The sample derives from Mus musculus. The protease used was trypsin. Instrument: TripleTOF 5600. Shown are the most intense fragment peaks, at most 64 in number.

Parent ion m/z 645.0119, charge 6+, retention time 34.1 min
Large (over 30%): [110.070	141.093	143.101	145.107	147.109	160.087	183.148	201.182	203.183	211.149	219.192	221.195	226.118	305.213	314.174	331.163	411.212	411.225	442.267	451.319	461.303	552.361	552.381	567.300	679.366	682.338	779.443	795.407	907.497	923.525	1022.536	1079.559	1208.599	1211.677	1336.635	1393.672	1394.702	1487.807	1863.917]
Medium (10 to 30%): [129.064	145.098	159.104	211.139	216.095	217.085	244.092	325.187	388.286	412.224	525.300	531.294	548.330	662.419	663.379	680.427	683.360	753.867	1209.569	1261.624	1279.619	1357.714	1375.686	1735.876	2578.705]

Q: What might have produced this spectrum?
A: [iTRAQ8plex]-HTHVQDGEAGGITQQIGATNVPLEAINEQTK[iTRAQ8plex] [confident, 99%]

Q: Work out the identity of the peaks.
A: 110.070 imm. H | 305.213 intact tag | 411.225 internal-PLEA | 442.267 b1 | 451.319 y1 | 525.300 b2-H2O | 552.361 y2 | 662.419 y3-H2O | 680.427 y3 | 779.443 b4 | 795.407 b13-H2O²⁺ | 907.497 b5 | 923.525 y5 | 1022.536 b6 | 1079.559 b7 | 1208.599 b8 | 1261.624 b9-H2O | 1279.619 b9 | 1336.635 b10 | 1375.686 b11-H2O | 1393.672 b11 | 1735.876 b14 | 1863.917 b15

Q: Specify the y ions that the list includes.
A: y1, y2, y3 and y5.

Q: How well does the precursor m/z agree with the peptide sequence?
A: Using the theoretical m/z of 645.0111, one obtains an error of +1.3 ppm.

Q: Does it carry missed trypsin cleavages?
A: No missed sites.